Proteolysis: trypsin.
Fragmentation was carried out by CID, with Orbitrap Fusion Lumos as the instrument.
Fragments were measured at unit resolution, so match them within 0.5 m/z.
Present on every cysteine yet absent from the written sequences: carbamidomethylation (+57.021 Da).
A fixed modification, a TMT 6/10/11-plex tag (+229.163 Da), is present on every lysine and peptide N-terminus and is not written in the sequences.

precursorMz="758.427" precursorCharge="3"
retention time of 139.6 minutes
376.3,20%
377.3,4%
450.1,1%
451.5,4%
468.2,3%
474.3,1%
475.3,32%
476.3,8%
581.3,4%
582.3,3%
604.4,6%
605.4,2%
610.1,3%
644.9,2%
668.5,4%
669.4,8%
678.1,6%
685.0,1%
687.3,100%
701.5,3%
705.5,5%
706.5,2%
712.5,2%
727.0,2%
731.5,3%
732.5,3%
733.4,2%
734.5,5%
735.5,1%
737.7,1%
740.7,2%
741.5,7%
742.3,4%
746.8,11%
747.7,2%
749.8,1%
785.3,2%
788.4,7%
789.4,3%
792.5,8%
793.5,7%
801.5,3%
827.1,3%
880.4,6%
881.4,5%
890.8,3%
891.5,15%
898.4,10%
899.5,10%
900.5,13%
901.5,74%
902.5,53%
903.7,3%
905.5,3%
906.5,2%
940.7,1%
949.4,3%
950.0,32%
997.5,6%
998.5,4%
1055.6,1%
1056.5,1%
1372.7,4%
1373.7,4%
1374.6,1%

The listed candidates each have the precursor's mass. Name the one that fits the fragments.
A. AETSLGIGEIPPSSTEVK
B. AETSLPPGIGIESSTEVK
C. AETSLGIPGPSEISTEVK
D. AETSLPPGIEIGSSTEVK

C

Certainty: 0.99
Marked peaks: 376.3 = y(1)+, 377.3 = y(1)+ isotope, 475.3 = y(2)+, 476.3 = y(2)+ isotope, 604.4 = y(3)+, 605.4 = y(3)+ isotope, 687.3 = y(11)++, 705.5 = y(4)+, 706.5 = y(4)+ isotope, 731.5 = b(5)+, 741.5 = b(13)++, 788.4 = b(6)+, 789.4 = b(6)+ isotope, 792.5 = y(5)+, 901.5 = b(7)+, 902.5 = b(7)+ isotope, 905.5 = y(6)+, 906.5 = y(6)+ isotope, 1055.6 = b(9)+, 1372.7 = y(11)+